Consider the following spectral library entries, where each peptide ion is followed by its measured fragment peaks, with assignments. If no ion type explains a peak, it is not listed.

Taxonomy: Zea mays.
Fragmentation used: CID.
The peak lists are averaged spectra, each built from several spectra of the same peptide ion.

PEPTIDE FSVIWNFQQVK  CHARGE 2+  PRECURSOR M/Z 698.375
235.104	13	b2
316.159	25	b3-H2O
334.171	21	b3
374.235	7	y3
419.258	16	a4
447.252	8	b4
475.241	7	y7++
502.292	11	y4
633.331	6	b5
649.358	23	y5
689.855	9	precursor-NH3++
763.398	63	y6
932.453	7	y7-NH3
949.475	100	y7
1022.492	18	b8
1062.561	41	y8
1161.631	10	y9
Certainty: confident, 99%